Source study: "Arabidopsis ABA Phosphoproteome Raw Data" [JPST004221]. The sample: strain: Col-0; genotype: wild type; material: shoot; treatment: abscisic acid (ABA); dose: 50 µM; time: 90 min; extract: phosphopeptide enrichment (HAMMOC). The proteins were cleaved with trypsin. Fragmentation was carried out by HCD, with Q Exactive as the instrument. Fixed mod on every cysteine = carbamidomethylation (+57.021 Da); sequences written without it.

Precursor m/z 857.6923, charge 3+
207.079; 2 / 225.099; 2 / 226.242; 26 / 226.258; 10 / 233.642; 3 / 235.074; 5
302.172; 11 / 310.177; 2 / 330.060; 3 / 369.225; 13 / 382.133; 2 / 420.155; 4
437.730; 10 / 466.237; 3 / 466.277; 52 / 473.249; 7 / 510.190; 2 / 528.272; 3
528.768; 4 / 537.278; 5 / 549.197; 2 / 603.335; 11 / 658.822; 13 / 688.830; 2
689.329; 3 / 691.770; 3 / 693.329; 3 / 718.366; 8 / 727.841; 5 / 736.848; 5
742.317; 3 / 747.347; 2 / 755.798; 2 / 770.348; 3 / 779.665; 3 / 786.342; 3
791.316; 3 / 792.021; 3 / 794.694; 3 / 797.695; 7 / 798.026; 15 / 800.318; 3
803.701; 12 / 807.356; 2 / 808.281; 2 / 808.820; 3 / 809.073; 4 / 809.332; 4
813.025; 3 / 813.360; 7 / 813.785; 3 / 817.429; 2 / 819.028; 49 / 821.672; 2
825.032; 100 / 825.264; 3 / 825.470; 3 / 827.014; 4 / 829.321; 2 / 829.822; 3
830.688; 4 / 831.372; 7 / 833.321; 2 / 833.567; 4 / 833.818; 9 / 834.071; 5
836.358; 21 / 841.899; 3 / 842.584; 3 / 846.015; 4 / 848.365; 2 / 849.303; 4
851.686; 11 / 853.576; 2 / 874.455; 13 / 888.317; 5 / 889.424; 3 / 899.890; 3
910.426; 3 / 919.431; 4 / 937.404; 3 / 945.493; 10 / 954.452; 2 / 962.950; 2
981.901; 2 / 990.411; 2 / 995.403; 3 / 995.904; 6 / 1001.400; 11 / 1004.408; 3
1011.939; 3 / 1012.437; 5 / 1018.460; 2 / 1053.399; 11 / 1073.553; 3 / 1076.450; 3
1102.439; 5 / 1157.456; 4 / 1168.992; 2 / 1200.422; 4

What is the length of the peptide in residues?
24 residues.

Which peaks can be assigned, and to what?
* 207.079 = a2
* 225.099 = int SH
* 233.642 = y4²⁺
* 235.074 = b2
* 302.172 = y5²⁺
* 369.225 = y3
* 420.155 = b4
* 437.730 = y8²⁺
* 466.277 = y4
* 473.249 = y9²⁺
* 528.272 = y10-H2O²⁺
* 528.768 = y10-NH3²⁺
* 537.278 = y10²⁺
* 549.197 = b5
* 603.335 = y5
* 658.822 = y13²⁺
* 693.329 = y14-H3PO4²⁺
* 718.366 = y6
* 736.848 = y15-H3PO4²⁺
* 742.317 = y14²⁺
* 779.665 = y22³⁺
* 800.318 = b16-H3PO4²⁺
* 813.785 = b15²⁺
* 817.429 = y7
* 825.032 = parent-H3PO4³⁺
* 836.358 = parent-CH4SO³⁺
* 849.303 = b16²⁺
* 851.686 = parent-H2O³⁺
* 874.455 = y8
* 888.317 = b8
* 899.890 = y17²⁺
* 919.431 = y18-H3PO4²⁺
* 937.404 = b9-CH4SO
* 945.493 = y9
* 962.950 = y19-H3PO4²⁺
* 1001.400 = b9
* 1004.408 = b20-H3PO4²⁺
* 1011.939 = y19²⁺
* 1012.437 = y19²⁺ 13C
* 1053.399 = b20²⁺
* 1073.553 = y10
* 1076.450 = y20²⁺
* 1157.456 = b11-H3PO4
* 1168.992 = y22²⁺

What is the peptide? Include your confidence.
1) M(ox)SGQESHDISS(ph)GGEQAGVDHPPPR - 95%